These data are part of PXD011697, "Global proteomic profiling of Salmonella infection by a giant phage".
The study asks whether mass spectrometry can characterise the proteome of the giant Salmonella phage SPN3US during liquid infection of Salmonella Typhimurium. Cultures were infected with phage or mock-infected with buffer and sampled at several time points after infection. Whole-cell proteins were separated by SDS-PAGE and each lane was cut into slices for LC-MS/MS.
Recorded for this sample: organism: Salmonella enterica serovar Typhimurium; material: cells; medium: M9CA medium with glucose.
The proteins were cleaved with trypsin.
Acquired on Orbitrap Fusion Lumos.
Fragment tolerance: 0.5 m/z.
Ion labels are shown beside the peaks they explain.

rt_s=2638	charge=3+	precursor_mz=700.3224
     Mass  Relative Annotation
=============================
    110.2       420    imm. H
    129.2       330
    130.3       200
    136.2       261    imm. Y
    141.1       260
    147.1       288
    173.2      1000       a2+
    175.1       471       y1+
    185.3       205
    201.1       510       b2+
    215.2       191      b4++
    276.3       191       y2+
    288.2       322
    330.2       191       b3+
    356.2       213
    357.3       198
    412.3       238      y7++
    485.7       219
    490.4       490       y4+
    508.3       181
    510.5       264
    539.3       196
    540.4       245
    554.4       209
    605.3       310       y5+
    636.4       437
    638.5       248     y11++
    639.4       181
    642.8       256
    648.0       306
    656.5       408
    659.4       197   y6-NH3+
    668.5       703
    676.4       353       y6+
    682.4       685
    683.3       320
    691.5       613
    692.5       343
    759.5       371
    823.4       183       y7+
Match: TVEVSHGNYAAM[Oxidation]M[Oxidation]ADTITR
Estimated probability: 99%
Modifications: oxidation on M12 and oxidation on M13
Elemental formula: C86H139N25O32S2
Intensity explained: 40%
Bond coverage: 10 of 18
Stretches of unproven order: T1-V2, S5-N8, Y9-M12, T16-I17